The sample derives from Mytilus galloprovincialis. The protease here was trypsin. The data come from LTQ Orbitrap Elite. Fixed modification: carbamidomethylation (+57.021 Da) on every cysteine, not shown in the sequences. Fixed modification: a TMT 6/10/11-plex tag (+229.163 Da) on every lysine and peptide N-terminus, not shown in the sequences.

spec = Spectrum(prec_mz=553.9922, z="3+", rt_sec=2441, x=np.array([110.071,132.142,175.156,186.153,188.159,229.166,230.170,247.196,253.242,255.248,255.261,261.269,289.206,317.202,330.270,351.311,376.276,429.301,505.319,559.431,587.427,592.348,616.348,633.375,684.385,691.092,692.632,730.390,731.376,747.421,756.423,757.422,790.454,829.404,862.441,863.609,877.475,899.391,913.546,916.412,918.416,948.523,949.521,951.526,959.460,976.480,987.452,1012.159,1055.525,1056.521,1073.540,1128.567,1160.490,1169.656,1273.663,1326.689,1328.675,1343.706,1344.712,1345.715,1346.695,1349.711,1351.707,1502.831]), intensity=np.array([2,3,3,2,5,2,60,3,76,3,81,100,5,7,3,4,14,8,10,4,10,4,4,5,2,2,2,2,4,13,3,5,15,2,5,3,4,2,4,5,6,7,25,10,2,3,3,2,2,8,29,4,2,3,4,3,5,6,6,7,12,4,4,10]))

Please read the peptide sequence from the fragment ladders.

The neutral mass is 1658.955 Da for the 3+ precursor at m/z 553.9922.

We read the y series from the C-terminus, starting from water plus a proton (19.018):
y1 376.276: +357.258 = K(+229.16)
y2 505.319: +129.043 = E
y3 633.375: +128.056 = Q
y4 747.421: +114.046 = N
y5 862.441: +115.020 = D
y6 976.480: +114.039 = N
y7 1073.540: +97.060 = P
Spacing between the final y ion and MH+: 586.42 = K(+229.16) with the terminal +229.16

For the b series, read from the N-terminus and start from a proton (1.007):
b1 587.427: +586.420 = K(+229.16) with the terminal +229.16
b? 913.546: +326.119 = perhaps Y + Y

The matched peptide is KPNDNQEK, calculated mass 1658.956 Da.

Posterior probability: 0.99
Ion assignments: 376.276 (y1); 505.319 (y2); 633.375 (y3); 747.421 (y4); 862.441 (y5); 976.480 (y6); 1073.540 (y7); 587.427 (b1); 913.546 (b4); 616.348 (y3-NH3); 730.390 (y4-NH3); 959.460 (y6-NH3); 1055.525 (y7-H2O); 1056.521 (y7-NH3); 559.431 (a1); 230.170 (whole tag)